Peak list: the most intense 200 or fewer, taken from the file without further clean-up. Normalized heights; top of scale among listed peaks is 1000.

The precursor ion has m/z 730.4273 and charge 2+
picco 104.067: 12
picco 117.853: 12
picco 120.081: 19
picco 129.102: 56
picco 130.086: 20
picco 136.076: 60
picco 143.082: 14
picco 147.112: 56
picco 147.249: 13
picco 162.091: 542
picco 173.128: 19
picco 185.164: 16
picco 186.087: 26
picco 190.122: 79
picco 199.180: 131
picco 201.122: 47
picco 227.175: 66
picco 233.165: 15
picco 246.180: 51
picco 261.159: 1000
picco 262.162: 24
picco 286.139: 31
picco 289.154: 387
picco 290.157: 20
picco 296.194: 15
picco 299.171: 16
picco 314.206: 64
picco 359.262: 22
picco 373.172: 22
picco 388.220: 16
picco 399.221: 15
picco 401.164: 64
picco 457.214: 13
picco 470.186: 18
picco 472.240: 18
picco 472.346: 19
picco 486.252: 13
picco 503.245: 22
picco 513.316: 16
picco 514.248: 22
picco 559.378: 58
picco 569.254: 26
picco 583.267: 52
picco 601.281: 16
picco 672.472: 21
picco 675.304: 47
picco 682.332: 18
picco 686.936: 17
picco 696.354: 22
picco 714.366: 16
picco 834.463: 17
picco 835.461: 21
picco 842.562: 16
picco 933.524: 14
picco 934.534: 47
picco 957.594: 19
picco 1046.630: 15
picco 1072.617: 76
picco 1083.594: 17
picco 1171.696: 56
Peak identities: y1 +K 147.112, y2 +V 246.180, y3 +L 359.262, y4 +L 472.346, y5 +S 559.378, y6 +I 672.472, y8 +GL 842.562, y9 +D 957.594, y10 +D 1072.617, y11 +V 1171.696, b2 +[+26.0157]-VY 289.154, b3 +V 388.220, b4 +D 503.245, b6 +DG 675.304, y1-H2O 129.102, y1-NH3 130.086, a2 261.159, internal IS-CO 173.128, internal LI-CO 199.180, internal IS 201.122, internal LI 227.175, internal DGL 286.139, internal LIS-H2O 296.194, internal LIS 314.206, internal DGLI 399.221, internal DDGL 401.164, Imm-Y 136.076, a2 M+1 262.162, b2 M+1 290.157
Suggested sequence: [+26.0157]-VYVDDGLISLLVK
Conf.: very likely, 90%
Alternative assignments: none close
Precursor mass error: +4.6 ppm
Matched intensity: 68%
Cleavages seen: 11 of 12
From protein: Pyruvate kinase PKM (PKM, P11979)
Species: Felis catus
Observed mass: 1458.840 Da

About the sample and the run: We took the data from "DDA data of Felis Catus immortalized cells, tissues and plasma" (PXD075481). In terms of species, the sample is from Felis catus. Recorded for this sample: material: brain tissue; health: healthy. The protein sample was treated with trypsin for digestion. Acquired on Q Exactive HF with HCD.